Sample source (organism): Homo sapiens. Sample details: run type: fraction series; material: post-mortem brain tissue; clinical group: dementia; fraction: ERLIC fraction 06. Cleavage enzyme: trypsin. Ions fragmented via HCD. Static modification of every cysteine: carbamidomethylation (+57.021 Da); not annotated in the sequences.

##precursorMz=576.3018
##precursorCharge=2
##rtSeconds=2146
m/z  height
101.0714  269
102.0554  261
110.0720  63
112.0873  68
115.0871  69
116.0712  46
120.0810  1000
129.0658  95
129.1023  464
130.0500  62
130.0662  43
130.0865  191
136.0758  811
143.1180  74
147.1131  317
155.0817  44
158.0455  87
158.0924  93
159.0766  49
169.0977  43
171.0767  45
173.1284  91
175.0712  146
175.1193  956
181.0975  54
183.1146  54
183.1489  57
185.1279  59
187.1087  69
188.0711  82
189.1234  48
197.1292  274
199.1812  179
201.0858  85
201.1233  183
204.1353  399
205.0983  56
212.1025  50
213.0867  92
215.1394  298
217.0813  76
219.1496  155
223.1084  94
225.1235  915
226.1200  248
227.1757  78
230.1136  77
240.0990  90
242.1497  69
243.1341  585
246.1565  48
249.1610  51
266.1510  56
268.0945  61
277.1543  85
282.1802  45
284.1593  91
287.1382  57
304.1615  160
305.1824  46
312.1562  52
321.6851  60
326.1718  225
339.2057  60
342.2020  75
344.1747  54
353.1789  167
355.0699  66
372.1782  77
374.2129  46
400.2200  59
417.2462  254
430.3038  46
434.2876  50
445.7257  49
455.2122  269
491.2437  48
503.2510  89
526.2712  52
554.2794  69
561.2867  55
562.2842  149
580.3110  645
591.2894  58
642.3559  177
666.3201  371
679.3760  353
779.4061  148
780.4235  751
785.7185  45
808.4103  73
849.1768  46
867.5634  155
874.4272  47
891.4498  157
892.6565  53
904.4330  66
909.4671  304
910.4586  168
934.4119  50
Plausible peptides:
  [Acetyl]-SLETVYLER (almost certain)
Modifications: acetylation on the N-terminus | Calculated mass: 1150.5870 Da | Precursor mass error: +1.8 ppm | Source protein: Protein phosphatase 1 regulatory subunit 7 (PPP1R7, Q15435) | Species: Homo sapiens | Observed mass: 1150.589 Da
Peaks accounted for:
- 175.1193: y1
- 225.1235: b2-H2O
- 136.0758: Imm-Y
- 780.4235: y6
- 580.3110: y4
- 243.1341: b2
- 679.3760: y5
- 909.4671: y7
- 215.1394: a2
- 455.2122: b4-H2O
- 102.0554: a1
- 417.2462: y3
- 201.1233: int. TV
- 304.1615: y2
- 891.4498: y7-H2O
- 158.0924: y1-NH3
- 173.1284: int. TV-CO
- 277.1543: int. YL
- 372.1782: b3
- 554.2794: b5-H2O
- 112.0873: Imm-R-NH3
- 130.0500: b1
- 400.2200: y3-NH3
- 287.1382: y2-NH3
- 183.1146: int. TV-H2O
- 249.1610: int. YL-CO